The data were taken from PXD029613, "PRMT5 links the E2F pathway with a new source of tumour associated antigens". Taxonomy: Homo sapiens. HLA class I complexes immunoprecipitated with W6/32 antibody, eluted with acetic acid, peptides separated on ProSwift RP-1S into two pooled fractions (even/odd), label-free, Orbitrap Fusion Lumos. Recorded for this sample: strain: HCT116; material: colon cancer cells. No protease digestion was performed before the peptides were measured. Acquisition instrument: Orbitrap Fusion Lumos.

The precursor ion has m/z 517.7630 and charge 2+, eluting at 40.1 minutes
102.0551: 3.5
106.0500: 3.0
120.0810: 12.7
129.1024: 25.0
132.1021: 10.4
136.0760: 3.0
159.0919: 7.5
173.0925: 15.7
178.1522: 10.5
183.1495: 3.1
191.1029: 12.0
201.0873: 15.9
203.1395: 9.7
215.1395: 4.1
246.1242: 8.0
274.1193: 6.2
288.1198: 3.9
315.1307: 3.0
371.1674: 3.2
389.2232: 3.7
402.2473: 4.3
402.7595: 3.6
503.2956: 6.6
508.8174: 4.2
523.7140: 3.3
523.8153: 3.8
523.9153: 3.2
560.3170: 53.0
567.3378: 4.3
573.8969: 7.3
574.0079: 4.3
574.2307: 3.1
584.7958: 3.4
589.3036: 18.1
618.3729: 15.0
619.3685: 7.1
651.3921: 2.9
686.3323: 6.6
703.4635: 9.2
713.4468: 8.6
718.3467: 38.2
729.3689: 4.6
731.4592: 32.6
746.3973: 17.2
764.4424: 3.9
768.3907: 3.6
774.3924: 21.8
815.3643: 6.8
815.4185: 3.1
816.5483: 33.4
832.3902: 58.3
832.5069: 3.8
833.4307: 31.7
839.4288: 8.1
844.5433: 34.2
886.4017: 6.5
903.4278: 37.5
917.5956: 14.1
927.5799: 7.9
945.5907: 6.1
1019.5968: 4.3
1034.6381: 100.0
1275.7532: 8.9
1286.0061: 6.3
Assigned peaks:
* 132.1021 = y1 +L
* 203.1395 = y2 +A
* 389.2232 = b3 +KM(ox)L
* 589.3036 = b5 +EA
* 718.3467 = b6 +E
* 832.3902 = b7 +N
* 903.4278 = b8 +A
* 768.3907 = b7-CH4SO
* 815.3643 = b7-NH3
* 839.4288 = b8-CH4SO
* 886.4017 = b8-NH3
* 315.1307 = int AEN
* 102.0551 = imm E
Best match: KM(ox)LEAENAL (99%)
Monoisotopic mass: 1033.5114 Da | Error: +0.0 ppm | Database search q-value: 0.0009 | Protein: Rho GTPase-activating protein 29 (ARHGAP29, Q52LW3) | Protein's organism: Homo sapiens | Observed mass: 1033.511 Da | Order taken from the database: K1-L3, E4-A5